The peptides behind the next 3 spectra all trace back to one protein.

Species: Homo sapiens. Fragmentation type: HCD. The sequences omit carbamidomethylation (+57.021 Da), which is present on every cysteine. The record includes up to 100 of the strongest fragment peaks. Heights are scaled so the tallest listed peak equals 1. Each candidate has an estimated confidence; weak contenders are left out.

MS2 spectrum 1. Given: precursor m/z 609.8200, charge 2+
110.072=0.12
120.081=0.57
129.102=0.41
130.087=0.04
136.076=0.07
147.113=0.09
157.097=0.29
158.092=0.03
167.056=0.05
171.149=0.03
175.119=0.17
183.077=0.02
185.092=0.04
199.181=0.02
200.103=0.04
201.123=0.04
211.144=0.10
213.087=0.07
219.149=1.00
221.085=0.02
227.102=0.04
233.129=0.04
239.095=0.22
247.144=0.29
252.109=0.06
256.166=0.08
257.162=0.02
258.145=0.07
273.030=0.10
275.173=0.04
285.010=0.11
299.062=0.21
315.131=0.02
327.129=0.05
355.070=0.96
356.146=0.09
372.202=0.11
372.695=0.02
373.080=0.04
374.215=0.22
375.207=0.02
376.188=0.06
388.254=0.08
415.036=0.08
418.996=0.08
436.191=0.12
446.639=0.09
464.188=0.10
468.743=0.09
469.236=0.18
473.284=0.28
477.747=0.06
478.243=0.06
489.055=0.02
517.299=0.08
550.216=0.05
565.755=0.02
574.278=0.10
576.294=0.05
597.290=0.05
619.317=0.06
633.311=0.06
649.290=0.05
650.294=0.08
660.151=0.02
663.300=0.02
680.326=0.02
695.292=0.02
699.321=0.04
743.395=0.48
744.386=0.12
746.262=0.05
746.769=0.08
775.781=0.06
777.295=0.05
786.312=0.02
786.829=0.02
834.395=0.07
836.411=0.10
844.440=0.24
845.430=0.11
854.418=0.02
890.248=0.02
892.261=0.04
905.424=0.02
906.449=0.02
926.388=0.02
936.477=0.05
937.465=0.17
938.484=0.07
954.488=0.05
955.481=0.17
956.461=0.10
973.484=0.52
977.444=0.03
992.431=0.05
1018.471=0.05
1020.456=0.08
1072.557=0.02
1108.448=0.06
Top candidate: FVQTPEELQK (confidence 90%)
Peak labels:
m/z 147.113: y(1)
m/z 275.173: y(2)
m/z 388.254: y(3)
m/z 517.299: y(4)
m/z 743.395: y(6)
m/z 372.202: y(6)^2+
m/z 844.440: y(7)
m/z 247.144: b(2)
m/z 375.207: b(3)
m/z 129.102: y(1)-18
m/z 130.087: y(1)-17
m/z 257.162: y(2)-18
m/z 258.145: y(2)-17
m/z 954.488: y(8)-18
m/z 955.481: y(8)-17
m/z 477.747: y(8)-18^2+
m/z 478.243: y(8)-17^2+
m/z 219.149: a(2)
m/z 356.146: int(PEE)
m/z 597.290: int(PEELQ)
m/z 120.081: F immonium

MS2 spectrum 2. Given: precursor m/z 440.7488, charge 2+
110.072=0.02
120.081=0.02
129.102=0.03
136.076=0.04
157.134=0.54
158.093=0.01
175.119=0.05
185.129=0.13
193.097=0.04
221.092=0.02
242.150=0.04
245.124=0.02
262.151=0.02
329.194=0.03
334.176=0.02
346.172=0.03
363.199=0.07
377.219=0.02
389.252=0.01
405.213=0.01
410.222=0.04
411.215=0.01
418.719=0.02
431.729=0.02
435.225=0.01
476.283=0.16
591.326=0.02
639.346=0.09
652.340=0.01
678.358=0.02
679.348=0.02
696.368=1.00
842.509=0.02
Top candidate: AIGYLTSR (confidence 99%)
Peak labels:
m/z 175.119: y(1)
m/z 262.151: y(2)
m/z 363.199: y(3)
m/z 476.283: y(4)
m/z 639.346: y(5)
m/z 696.368: y(6)
m/z 185.129: b(2)
m/z 242.150: b(3)
m/z 405.213: b(4)
m/z 158.093: y(1)-17
m/z 245.124: y(2)-17
m/z 346.172: y(3)-17
m/z 678.358: y(6)-18
m/z 679.348: y(6)-17
m/z 157.134: a(2)
m/z 377.219: a(4)
m/z 193.097: int(GY-28)
m/z 221.092: int(GY)
m/z 334.176: int(IGY)
m/z 435.225: int(GYLT)
m/z 136.076: Y immonium

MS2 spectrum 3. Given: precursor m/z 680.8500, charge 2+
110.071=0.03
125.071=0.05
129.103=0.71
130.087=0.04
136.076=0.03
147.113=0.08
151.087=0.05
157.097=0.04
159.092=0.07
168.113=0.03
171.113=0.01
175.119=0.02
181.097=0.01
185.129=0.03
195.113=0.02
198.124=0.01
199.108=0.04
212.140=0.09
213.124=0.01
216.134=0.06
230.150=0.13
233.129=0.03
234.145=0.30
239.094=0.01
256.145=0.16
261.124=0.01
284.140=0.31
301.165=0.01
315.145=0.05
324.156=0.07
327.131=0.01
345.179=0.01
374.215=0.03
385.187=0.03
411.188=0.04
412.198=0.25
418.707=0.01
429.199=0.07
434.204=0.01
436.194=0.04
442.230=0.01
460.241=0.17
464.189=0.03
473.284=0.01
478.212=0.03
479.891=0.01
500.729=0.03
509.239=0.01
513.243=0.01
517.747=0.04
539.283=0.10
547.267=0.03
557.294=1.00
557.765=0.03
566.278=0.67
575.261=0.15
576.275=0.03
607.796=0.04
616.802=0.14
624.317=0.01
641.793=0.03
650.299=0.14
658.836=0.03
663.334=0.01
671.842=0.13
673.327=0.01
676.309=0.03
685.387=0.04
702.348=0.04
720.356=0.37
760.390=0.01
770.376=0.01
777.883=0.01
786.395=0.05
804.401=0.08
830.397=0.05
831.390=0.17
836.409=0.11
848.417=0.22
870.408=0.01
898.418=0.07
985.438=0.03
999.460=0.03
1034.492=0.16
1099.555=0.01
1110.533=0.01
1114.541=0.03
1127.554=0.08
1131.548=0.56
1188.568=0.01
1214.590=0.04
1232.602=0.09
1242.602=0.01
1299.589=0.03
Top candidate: KTPWQYPPESK (confidence 99%)
Peak labels:
m/z 147.113: y(1)
m/z 234.145: y(2)
m/z 460.241: y(4)
m/z 557.294: y(5)
m/z 720.356: y(6)
m/z 848.417: y(7)
m/z 1034.492: y(8)
m/z 517.747: y(8)^2+
m/z 1131.548: y(9)
m/z 566.278: y(9)^2+
m/z 1232.602: y(10)
m/z 616.802: y(10)^2+
m/z 230.150: b(2)
m/z 804.401: b(6)
m/z 1127.554: b(9)
m/z 1214.590: b(10)
m/z 607.796: b(10)^2+
m/z 129.103: y(1)-18
m/z 130.087: y(1)-17
m/z 216.134: y(2)-18
m/z 345.179: y(3)-18
m/z 442.230: y(4)-18
m/z 539.283: y(5)-18
m/z 702.348: y(6)-18
m/z 830.397: y(7)-18
m/z 831.390: y(7)-17
m/z 509.239: y(8)-17^2+
m/z 557.765: y(9)-17^2+
m/z 212.140: b(2)-18
m/z 213.124: b(2)-17
m/z 624.317: b(5)-17
m/z 786.395: b(6)-18
m/z 1110.533: b(9)-17
m/z 1099.555: a(9)
m/z 671.842: p-18^2+
m/z 171.113: int(TP-28)
m/z 181.097: int(TP-18)
m/z 195.113: int(PP)
m/z 199.108: int(TP)
m/z 233.129: int(YP-28)
m/z 256.145: int(PW-28)
m/z 261.124: int(YP)
m/z 284.140: int(PW)
m/z 315.145: int(WQ)
m/z 324.156: int(PPE)
m/z 385.187: int(TPW)
m/z 411.188: int(PPES)
m/z 412.198: int(PWQ)
m/z 478.212: int(WQY)
m/z 513.243: int(TPWQ)
m/z 575.261: int(PWQY)
m/z 136.076: Y immonium
m/z 159.092: W immonium

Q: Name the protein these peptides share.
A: 2-hydroxyacyl-CoA lyase 1 (HACL1, Q9UJ83).

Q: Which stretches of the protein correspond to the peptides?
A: AIGYLTSR (69-76), KTPWQYPPESK (338-348), FVQTPEELQK (531-540).

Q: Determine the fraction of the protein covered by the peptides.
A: Sequence coverage: 29/578 residues, 5%.